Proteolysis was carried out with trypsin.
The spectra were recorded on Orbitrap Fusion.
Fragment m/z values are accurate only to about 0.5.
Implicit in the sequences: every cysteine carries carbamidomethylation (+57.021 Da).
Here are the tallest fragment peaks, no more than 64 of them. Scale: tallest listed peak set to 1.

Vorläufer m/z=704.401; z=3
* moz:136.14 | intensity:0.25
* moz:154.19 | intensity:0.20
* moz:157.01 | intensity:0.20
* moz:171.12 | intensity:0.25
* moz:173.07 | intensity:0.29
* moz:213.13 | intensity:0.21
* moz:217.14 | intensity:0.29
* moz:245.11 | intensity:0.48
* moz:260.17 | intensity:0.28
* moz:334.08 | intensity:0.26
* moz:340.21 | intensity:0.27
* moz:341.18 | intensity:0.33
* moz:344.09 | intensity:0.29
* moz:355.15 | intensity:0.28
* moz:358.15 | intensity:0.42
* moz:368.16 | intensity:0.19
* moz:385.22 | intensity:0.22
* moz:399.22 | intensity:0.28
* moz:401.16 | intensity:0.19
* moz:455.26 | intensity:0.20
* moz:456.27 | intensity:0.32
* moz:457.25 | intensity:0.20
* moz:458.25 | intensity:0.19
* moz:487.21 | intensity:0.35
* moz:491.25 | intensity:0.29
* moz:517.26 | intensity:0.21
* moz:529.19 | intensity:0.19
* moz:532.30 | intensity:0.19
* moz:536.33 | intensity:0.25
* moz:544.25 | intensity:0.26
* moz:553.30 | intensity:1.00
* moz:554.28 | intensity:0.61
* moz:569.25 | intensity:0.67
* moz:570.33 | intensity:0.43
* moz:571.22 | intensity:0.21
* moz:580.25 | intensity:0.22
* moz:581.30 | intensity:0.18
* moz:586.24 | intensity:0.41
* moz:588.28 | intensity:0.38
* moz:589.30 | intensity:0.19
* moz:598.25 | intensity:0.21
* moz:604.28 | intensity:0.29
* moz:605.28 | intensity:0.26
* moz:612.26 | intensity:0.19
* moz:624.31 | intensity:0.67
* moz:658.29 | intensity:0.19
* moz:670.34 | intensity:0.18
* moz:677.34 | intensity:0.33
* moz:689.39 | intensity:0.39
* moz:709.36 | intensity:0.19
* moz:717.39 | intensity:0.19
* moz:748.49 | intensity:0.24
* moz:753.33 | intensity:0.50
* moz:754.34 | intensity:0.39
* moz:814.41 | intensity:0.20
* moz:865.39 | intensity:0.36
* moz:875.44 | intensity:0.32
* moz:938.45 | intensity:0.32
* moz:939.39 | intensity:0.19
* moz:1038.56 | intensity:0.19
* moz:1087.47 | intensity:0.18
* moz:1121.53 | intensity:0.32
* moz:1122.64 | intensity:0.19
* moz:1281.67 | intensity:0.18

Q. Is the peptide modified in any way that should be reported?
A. Negative.

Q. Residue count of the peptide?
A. 19 residues in total.

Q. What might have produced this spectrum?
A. ITEFILLPFVGQEAPAPLR (very high, 99%)

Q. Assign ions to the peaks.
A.
| m/z | ion |
|---|---|
| 157.01 | y1-H2O |
| 344.09 | b3 |
| 368.16 | y3-NH3 |
| 385.22 | y3 |
| 456.27 | y4 |
| 491.25 | b4 |
| 536.33 | y5-NH3 |
| 553.30 | y5 |
| 586.24 | b5-H2O |
| 604.28 | b5 |
| 624.31 | y6 |
| 717.39 | b6 |
| 753.33 | y7 |
| 938.45 | y9 |
| 939.39 | y9 13C |
| 1281.67 | y12 |

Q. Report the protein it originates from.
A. 5-amino-6-(D-ribitylamino)uracil--L-tyrosine 4-hydroxyphenyl transferase (cofH, Q113H3), residues 274 to 292.